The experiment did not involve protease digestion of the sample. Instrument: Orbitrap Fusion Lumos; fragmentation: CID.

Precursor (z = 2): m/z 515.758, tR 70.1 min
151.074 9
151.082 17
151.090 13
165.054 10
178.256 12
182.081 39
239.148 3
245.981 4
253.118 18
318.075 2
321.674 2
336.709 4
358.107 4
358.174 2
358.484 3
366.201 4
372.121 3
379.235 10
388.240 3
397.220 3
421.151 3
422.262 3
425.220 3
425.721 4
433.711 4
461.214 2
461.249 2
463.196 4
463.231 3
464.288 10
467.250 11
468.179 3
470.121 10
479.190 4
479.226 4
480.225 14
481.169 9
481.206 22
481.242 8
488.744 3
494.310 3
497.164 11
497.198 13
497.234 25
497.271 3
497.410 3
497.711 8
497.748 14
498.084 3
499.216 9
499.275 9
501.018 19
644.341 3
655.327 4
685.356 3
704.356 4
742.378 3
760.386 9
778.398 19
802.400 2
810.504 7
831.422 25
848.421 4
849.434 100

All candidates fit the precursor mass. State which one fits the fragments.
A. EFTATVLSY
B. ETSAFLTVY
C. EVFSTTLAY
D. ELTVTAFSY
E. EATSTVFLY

The answer is C.

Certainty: secure
Peaks accounted for:
182.081  y1
253.118  y2
358.174  b3-H2O
366.201  y3
467.250  y4
655.327  y6
760.386  b7-H2O
778.398  b7
802.400  y7
831.422  b8-H2O
849.434  b8